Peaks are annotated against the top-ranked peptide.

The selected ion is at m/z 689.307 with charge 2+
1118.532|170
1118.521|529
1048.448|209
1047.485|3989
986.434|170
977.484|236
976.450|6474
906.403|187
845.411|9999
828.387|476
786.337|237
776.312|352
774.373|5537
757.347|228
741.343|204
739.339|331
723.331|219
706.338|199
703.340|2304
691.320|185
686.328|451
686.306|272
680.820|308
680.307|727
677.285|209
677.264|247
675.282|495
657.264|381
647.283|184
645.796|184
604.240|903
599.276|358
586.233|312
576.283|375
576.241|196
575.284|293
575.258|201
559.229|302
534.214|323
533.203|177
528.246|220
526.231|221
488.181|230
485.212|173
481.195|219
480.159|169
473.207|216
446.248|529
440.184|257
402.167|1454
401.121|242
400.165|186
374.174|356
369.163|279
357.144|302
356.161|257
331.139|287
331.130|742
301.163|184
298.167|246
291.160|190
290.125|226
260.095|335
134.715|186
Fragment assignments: 331.13 = b4, 402.17 = b5, 533.20 = b6, 575.28 = y5, 576.24 = a7, 586.23 = b7-H2O, 604.24 = b7, 645.80 = y13 2+, 647.28 = a8, 657.26 = b8-H2O, 675.28 = b8, 680.31 = p-H2O 2+, 686.31 = y6-NH3, 703.34 = y6, 757.35 = y7-NH3, 774.37 = y7, 828.39 = y8-NH3, 845.41 = y8, 976.45 = y9, 1047.49 = y10, 1118.52 = y11
Proposed sequence: SGDAAMAAQEEAAR - near certain, 99%
Modifications: none; Calculated mass: 1376.5990 Da; Explained intensity: 77%; Bonds covered: 8 of 13; Residues the ladder does not order: G2-D3, E10-R14

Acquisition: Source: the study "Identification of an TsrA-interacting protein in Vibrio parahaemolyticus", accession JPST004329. Sample conditions: organism: Vibrio parahaemolyticus; strain: RIMD2210633. Cleaved with trypsin.